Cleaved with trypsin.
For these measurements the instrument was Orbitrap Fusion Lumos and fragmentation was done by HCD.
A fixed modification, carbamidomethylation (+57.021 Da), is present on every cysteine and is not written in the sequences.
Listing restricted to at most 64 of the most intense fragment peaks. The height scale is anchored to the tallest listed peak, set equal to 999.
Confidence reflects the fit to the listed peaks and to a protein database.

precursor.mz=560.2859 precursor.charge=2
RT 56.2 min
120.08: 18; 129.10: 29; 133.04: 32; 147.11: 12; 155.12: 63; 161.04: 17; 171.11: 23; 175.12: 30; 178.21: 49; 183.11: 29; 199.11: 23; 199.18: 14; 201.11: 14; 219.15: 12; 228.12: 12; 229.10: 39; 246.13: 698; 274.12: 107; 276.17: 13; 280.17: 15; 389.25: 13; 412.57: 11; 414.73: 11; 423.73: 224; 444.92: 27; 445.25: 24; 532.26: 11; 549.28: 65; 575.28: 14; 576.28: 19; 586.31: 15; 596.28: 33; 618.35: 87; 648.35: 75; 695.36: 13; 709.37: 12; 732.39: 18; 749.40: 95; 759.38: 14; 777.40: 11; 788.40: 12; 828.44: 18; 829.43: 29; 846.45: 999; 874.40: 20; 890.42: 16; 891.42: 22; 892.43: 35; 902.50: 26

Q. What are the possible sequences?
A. CLPTVCTIR [almost certain, 99%]

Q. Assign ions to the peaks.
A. 133.04 is a1 | 171.11 is internal PT-28 | 175.12 is y1 | 199.11 is internal PT | 246.13 is a2 | 274.12 is b2 | 389.25 is y3 | 414.73 is y7-18^2 | 423.73 is y7^2 | 532.26 is y4-17 | 549.28 is y4 | 648.35 is y5 | 749.40 is y6 | 828.44 is y7-18 | 829.43 is y7-17 | 846.45 is y7

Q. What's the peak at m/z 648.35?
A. The peak at m/z 648.35 is y5: the last 5 residues (VCTIR), charge 1+.